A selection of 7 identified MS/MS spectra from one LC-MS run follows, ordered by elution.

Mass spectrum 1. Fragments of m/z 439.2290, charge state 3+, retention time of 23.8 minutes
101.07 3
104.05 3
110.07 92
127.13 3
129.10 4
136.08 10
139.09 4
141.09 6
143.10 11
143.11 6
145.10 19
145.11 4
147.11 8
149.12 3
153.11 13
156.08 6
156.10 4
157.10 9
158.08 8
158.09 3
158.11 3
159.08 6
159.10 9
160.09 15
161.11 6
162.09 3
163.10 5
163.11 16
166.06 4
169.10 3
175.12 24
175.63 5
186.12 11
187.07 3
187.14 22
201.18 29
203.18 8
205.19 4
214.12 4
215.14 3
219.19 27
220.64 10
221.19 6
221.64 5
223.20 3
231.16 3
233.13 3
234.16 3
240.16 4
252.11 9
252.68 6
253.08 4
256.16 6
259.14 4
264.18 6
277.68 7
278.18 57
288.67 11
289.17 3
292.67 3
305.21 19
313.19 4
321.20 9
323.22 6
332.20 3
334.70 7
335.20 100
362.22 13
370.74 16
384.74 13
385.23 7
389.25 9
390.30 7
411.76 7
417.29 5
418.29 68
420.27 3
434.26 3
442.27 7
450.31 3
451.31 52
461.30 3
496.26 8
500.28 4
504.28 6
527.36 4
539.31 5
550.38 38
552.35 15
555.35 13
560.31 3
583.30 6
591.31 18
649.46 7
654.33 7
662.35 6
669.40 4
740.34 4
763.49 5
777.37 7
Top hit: (itraq8)-AYDASDITR
Probability correct: 90%
Fragment ions:
| m/z | ion |
|---|---|
| 175.12 | y1 |
| 591.31 | y5 |
| 186.12 | y3-H2O++ |
| 136.08 | immonium Y |
| 389.25 | y3 |
| 777.37 | y7 |
| 504.28 | y4 |
| 662.35 | y6 |
| 539.31 | b2 |
| 259.14 | y2-NH3 |
| 158.09 | y1-NH3 |

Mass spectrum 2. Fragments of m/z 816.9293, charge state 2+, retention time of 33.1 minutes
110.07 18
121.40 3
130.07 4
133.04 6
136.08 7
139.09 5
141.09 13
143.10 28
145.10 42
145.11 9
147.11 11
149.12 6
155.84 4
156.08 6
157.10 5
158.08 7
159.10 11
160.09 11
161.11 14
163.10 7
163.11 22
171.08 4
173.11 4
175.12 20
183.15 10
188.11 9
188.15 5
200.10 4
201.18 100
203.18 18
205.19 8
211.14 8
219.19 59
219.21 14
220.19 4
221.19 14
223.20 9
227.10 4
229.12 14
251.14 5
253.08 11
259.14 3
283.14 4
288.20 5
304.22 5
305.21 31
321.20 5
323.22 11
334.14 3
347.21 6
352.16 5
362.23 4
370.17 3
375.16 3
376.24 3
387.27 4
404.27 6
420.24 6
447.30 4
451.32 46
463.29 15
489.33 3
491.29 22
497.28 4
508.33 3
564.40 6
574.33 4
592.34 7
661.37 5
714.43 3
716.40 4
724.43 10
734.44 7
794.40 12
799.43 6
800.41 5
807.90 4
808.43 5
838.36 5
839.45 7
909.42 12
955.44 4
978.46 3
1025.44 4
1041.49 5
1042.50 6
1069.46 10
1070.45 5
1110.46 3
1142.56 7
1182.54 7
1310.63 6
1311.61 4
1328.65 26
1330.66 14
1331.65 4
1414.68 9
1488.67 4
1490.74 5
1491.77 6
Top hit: (itraq8)-WTSDDC(cam)IK(itraq8)
Probability correct: 99%
Fragment ions:
| m/z | ion |
|---|---|
| 451.32 | y1 |
| 491.29 | b1 |
| 463.29 | a1 |
| 794.40 | b4 |
| 909.42 | b5 |
| 724.43 | y3 |
| 1069.46 | b6 |
| 1182.54 | b7 |
| 1142.56 | y7 |
| 839.45 | y4 |
| 592.34 | b2 |
| 564.40 | y2 |
| 133.04 | immonium C(cam) |
| 661.37 | b3-H2O |
| 574.33 | b2-H2O |

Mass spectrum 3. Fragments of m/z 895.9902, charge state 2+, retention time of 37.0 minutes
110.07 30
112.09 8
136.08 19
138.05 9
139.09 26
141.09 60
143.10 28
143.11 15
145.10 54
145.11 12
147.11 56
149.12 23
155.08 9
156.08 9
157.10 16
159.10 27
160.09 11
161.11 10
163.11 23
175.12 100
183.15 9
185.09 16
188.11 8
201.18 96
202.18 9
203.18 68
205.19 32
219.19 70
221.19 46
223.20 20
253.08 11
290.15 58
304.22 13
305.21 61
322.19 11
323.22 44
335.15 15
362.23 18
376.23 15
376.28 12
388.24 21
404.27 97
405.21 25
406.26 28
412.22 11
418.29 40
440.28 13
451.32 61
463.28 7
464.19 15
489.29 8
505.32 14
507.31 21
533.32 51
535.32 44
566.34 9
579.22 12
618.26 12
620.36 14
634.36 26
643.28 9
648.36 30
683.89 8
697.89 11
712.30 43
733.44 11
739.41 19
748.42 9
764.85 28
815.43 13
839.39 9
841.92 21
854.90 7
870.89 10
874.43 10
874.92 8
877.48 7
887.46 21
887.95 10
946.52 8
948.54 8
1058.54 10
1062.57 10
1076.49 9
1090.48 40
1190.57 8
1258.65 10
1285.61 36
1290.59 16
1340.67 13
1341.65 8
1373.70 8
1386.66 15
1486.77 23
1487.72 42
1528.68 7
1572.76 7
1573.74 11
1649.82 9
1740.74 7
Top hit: (itraq8)-LDSLSGANYDK(itraq8)
Probability correct: 90%
Fragment ions:
| m/z | ion |
|---|---|
| 451.32 | y1 |
| 533.32 | b2 |
| 418.29 | b1 |
| 887.46 | prec-NH3++ |
| 136.08 | immonium Y |
| 620.36 | b3 |
| 1340.67 | b10 |
| 733.44 | b4 |
| 1258.65 | y9 |
| 1062.57 | b8 |
| 1058.54 | y7 |
| 566.34 | y2 |
| 948.54 | b7 |
| 1373.70 | y10 |
| 877.48 | b6 |

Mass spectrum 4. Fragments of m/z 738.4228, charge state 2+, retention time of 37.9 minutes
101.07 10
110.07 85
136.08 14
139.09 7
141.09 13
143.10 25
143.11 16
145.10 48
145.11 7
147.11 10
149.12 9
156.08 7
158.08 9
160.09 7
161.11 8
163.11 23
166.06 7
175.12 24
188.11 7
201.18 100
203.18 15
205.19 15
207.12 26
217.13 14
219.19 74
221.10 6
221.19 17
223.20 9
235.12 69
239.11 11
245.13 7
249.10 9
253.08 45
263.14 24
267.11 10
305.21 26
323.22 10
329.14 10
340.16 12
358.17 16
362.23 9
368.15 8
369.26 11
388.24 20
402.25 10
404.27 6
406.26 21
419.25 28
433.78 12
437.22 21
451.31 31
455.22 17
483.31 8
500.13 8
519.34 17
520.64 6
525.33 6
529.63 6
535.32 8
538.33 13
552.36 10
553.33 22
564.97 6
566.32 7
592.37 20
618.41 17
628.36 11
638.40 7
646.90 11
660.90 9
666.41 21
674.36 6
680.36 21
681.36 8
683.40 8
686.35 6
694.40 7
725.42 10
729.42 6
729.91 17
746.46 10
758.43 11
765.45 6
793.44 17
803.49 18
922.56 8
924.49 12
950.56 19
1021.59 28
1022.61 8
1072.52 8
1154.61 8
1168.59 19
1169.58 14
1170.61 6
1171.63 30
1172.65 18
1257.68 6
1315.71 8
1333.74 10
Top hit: (itraq8)-NFNLMTK(itraq8)
Probability correct: 90%
Fragment ions:
| m/z | ion |
|---|---|
| 451.31 | y1 |
| 419.25 | b1 |
| 305.21 | whole tag |
| 680.36 | b3 |
| 793.44 | b4 |
| 729.91 | prec-NH3++ |
| 538.33 | a2 |
| 924.49 | b5 |
| 552.36 | y2 |
| 683.40 | y3 |
| 566.32 | b2 |
| 765.45 | a4 |
| 729.42 | prec-H2O++ |

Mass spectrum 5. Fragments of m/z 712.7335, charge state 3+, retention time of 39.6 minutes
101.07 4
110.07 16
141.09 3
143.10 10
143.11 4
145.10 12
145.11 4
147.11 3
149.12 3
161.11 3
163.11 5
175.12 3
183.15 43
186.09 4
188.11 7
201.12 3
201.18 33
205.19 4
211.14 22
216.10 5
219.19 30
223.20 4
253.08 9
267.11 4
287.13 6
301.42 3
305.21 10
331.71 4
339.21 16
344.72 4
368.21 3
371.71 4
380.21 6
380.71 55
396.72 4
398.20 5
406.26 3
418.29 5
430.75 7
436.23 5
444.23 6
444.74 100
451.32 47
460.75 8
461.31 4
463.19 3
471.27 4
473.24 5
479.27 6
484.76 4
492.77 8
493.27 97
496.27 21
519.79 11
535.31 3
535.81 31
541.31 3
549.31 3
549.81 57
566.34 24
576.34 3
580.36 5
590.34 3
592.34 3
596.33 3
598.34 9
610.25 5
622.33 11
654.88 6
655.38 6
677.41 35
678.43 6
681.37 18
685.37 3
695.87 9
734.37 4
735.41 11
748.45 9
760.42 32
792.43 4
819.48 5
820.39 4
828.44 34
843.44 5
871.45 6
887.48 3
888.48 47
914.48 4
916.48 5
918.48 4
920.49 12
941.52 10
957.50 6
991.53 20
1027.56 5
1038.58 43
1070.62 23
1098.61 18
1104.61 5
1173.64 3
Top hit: (itraq8)-RSPDQPLPIFDDK(itraq8)
Probability correct: 99%
Fragment ions:
| m/z | ion |
|---|---|
| 444.74 | b5++ |
| 493.27 | b6++ |
| 549.81 | b7++ |
| 380.71 | b4++ |
| 451.32 | y1 |
| 888.48 | b5 |
| 1038.58 | y6 |
| 183.15 | int. PL-CO |
| 828.44 | y4 |
| 760.42 | b4 |
| 566.34 | y2 |
| 1070.62 | a7 |
| 211.14 | int. PL |
| 681.37 | y3 |
| 1098.61 | b7 |
| 519.79 | y6++ |
| 305.21 | whole tag |
| 941.52 | y5 |
| 598.34 | b8++ |
| 655.38 | b9++ 13C |
| 654.88 | b9++ |
| 871.45 | b5-NH3 |
| 436.23 | b5-NH3++ |
| 473.24 | int. PIFD |
| 843.44 | b12++ |
| 101.07 | immonium Q |
| 371.71 | b4-H2O++ |
| 484.76 | b6-NH3++ |
| 461.31 | b1 |
| 576.34 | y7++ |
| 541.31 | b7-NH3++ |
Probably mixed in: (itraq8)-TTDIGQALSQAAPEK(itraq8) (3+, m/z 713.40): y2 580.36, b3 622.33, y3 677.41, b4 735.41, y4 748.45, b5 792.43, y5 819.48, b6 920.49, b7 991.53, b8 1104.61

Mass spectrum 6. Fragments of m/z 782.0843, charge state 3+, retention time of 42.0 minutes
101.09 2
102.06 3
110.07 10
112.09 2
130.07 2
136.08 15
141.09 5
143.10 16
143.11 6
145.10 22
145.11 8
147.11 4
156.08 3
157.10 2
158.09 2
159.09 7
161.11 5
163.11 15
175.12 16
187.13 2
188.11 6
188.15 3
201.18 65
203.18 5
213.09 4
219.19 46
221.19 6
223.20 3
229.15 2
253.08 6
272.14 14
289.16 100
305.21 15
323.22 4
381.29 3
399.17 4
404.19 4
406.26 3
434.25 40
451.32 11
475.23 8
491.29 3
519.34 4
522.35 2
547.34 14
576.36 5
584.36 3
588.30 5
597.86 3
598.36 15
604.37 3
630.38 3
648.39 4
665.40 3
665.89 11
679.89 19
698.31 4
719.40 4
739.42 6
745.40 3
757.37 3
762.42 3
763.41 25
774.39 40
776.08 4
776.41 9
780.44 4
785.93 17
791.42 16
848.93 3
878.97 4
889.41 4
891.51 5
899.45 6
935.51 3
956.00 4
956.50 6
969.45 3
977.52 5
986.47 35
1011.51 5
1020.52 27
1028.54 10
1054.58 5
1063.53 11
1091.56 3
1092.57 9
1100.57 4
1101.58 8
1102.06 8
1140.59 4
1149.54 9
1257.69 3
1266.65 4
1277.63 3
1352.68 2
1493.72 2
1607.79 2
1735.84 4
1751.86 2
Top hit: (itraq8)-EITDK(itraq8)YPDWLADNR
Probability correct: 99%
Fragment ions:
| m/z | ion |
|---|---|
| 289.16 | y2 |
| 434.25 | b1 |
| 774.39 | y6 |
| 986.47 | y8 |
| 763.41 | b4 |
| 679.89 | b6++ |
| 785.93 | b8++ |
| 791.42 | y10++ |
| 175.12 | y1 |
| 136.08 | immonium Y |
| 598.36 | b5++ |
| 547.34 | b2 |
| 272.14 | y2-NH3 |
| 1028.54 | b12++ |
| 776.41 | prec-NH3+++ |
| 1149.54 | y9 |
| 475.23 | y4 |
| 159.09 | immonium W |
| 956.50 | y13++ 13C |
| 899.45 | y12++ |
| 956.00 | y13++ |
| 889.41 | y7 |
| 878.97 | b9++ |
| 404.19 | y3 |
| 648.39 | b3 |
| 519.34 | a2 |
| 776.08 | prec-H2O+++ |
| 399.17 | int. PDW |
| 213.09 | int. PD |
| 698.31 | int. PDWLAD |
| 745.40 | b4-H2O |
| 406.26 | a1 |
| 757.37 | y6-NH3 |
| 848.93 | y11++ |
| 935.51 | b10++ |
| 630.38 | b3-H2O |
| 102.06 | immonium E |
| 112.09 | immonium R-NH3 |
| 158.09 | y1-NH3 |

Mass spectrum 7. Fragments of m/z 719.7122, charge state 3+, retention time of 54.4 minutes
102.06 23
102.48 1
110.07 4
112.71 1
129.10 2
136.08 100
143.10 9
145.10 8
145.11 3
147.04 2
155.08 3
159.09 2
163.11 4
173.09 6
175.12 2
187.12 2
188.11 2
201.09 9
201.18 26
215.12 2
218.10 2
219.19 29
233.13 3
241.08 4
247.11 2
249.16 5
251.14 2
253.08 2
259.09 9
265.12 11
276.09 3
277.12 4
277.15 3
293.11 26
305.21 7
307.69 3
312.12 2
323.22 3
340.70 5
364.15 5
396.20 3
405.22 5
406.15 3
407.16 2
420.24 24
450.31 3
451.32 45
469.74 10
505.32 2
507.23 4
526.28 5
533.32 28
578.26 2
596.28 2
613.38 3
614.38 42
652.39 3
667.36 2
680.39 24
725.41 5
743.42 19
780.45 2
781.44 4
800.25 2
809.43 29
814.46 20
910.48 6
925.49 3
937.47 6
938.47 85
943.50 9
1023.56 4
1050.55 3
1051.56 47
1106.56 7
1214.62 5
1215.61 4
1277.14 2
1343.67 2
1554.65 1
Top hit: (itraq8)-DIFEEIYEAEYK(itraq8)
Probability correct: 99%
Fragment ions:
| m/z | ion |
|---|---|
| 136.08 | immonium Y |
| 938.47 | b5 |
| 1051.56 | b6 |
| 451.32 | y1 |
| 614.38 | y2 |
| 809.43 | b4 |
| 533.32 | b2 |
| 293.11 | int. YE |
| 680.39 | b3 |
| 420.24 | b1 |
| 102.06 | immonium E |
| 814.46 | y4 |
| 743.42 | y3 |
| 265.12 | int. YE-CO |
| 943.50 | y5 |
| 201.09 | int. EA |
| 259.09 | int. EE |
| 305.21 | whole tag |
| 1106.56 | y6 |
| 173.09 | int. EA-CO |
| 910.48 | a5 |
| 249.16 | int. IY-CO |
| 725.41 | y3-H2O |
| 364.15 | int. YEA |
| 1214.62 | b7 |
| 277.12 | int. FE |
| 781.44 | a4 |
| 1023.56 | a6 |
| 241.08 | int. EE-H2O |
| 277.15 | int. IY |
| 925.49 | y5-H2O |
| 307.69 | y2++ |
| 652.39 | a3 |
| 1343.67 | b8 |

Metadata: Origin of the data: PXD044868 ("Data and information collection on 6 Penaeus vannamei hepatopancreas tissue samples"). The sample originates from Penaeus vannamei. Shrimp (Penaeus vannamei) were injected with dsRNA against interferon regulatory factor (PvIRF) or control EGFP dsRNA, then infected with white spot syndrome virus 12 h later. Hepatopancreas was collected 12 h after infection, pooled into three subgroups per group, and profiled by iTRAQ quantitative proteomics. Hepatopancreas protein extraction, iTRAQ labelling of pooled subgroups (3 per group), LC-MS/MS on a Q Exactive HF. Recorded for this sample: material: hepatopancreas; treatment: white spot syndrome virus infection; time: 12 h post infection. Peptides were produced with trypsin as the protease. Which instrument? Q Exactive HF.